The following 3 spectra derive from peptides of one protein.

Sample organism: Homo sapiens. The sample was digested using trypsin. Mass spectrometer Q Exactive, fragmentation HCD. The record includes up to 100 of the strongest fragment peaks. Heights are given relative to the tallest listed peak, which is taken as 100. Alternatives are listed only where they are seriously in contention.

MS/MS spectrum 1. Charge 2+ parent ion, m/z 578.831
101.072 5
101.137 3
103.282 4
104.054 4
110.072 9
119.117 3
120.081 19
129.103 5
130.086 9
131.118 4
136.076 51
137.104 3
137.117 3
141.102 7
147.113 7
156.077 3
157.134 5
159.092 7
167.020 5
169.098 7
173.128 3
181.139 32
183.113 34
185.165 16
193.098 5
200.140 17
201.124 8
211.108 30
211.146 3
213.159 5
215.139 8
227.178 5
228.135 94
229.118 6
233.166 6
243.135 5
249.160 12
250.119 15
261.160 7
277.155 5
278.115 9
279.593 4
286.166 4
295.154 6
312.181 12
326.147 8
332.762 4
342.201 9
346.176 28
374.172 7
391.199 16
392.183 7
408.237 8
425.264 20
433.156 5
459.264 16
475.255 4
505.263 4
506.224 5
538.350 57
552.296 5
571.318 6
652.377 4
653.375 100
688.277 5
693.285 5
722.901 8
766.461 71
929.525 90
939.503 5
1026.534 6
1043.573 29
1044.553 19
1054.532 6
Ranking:
1) LNYLDILMR[+6.0201] [0.99]
Ions assigned:
imm. M: 104.05
imm. Y: 136.08
y1: 181.14
a2: 200.14
internal LD-CO: 201.12
b2-NH3: 211.11
internal IL: 227.18
b2: 228.14
internal LD: 229.12
internal YL-CO: 249.16
internal NY-CO: 250.12
internal YL: 277.16
internal NY: 278.12
y2-NH3: 295.15
y2: 312.18
internal LDI: 342.20
b3-NH3: 374.17
b3: 391.20
internal YLD: 392.18
y3-NH3: 408.24
y3: 425.26
internal NYLD: 506.22
y4: 538.35
y5: 653.38
y6: 766.46
y7: 929.53
y8-NH3: 1026.53
y8: 1043.57

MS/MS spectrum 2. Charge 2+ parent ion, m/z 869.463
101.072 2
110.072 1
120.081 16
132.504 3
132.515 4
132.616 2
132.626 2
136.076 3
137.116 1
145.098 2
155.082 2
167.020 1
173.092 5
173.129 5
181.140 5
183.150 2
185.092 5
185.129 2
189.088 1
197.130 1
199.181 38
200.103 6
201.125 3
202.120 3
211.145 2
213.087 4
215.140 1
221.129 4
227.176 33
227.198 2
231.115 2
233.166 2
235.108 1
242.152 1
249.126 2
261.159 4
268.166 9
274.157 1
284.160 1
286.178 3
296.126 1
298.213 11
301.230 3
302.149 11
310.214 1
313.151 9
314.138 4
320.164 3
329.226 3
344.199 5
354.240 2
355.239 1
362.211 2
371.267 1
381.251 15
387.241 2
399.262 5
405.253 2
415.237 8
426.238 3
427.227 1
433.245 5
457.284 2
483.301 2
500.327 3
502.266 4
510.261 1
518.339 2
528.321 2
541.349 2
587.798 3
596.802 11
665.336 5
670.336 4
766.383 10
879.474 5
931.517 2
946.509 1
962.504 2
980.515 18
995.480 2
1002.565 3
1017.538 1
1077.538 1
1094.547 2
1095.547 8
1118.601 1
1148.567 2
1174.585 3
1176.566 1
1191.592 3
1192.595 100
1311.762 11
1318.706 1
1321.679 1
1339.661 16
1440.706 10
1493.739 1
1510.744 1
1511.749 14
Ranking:
1) LIATFPDTLTYSAYR[+6.0201] [0.99]
Ions assigned:
imm. F: 120.08
imm. Y: 136.08
internal AT-CO: 145.10
internal AT-H2O: 155.08
internal AT: 173.09
y1: 181.14
internal PD-CO: 185.09
internal IA: 185.13
internal TL-H2O: 197.13
a2: 199.18
internal PD: 213.09
internal TL: 215.14
internal TF-CO: 221.13
b2: 227.18
internal TF-H2O: 231.12
internal AY: 235.11
internal TF: 249.13
internal IAT-H2O: 268.17
internal IAT: 286.18
internal PDT-H2O: 296.13
b3: 298.21
internal ATF-H2O: 302.15
internal PDT: 314.14
internal ATF: 320.16
y2: 344.20
a4: 371.27
b4-H2O: 381.25
b4: 399.26
y3: 415.24
internal IATF: 433.25
b5-H2O: 528.32
y10-H2O 2+: 587.80
y10 2+: 596.80
y5: 665.34
y11 2+: 670.34
y6: 766.38
y7: 879.47
y8-H2O: 962.50
y8: 980.52
y9-H2O: 1077.54
y9: 1095.55
y10-H2O: 1174.59
y10: 1192.60
y11: 1339.66
y12: 1440.71
y13-H2O: 1493.74
y13: 1511.75

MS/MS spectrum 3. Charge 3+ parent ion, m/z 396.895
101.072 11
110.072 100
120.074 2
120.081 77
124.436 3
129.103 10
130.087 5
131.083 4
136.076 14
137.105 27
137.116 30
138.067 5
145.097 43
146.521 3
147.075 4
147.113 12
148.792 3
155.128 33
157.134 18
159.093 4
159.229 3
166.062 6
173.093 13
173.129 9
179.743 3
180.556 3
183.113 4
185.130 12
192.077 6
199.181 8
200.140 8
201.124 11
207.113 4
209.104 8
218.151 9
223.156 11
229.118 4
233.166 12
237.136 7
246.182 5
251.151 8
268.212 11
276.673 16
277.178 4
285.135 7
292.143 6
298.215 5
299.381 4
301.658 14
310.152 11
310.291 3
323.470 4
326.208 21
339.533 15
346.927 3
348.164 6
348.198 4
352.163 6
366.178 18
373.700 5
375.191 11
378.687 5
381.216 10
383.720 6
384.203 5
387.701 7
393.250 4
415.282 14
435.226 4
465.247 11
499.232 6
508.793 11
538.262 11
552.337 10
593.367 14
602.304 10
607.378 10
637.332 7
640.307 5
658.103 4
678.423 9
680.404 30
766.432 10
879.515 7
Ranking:
1) TAHIDVHFLK[+8.0142] [0.99]
Ions assigned:
imm. H: 110.07
imm. F: 120.08
y1-H2O: 137.12
a2: 145.10
y1: 155.13
b2: 173.09
internal ID-CO: 201.12
internal AH: 209.10
internal HI-CO: 223.16
internal ID: 229.12
internal VH: 237.14
internal HI: 251.15
y2: 268.21
y4 2+: 276.67
internal HF: 285.14
b3-H2O: 292.14
b3: 310.15
y5 2+: 326.21
y8 3+: 339.53
internal DVH: 352.16
internal HID: 366.18
b7-H2O 2+: 378.69
y6 2+: 383.72
internal VHF: 384.20
b7 2+: 387.70
y3: 415.28
internal HIDV: 465.25
internal DVHF: 499.23
y8 2+: 508.79
b5: 538.26
y4: 552.34
b6: 637.33
y6: 766.43
y7: 879.52

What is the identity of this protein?
Integrin alpha-6 (ITGA6, P23229).

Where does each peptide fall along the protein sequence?
TAHIDVHFLK (653-662), LIATFPDTLTYSAYR (739-753), LNYLDILMR (1007-1015).

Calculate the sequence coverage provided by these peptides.
Together they cover 34 out of 1130 residues (3%).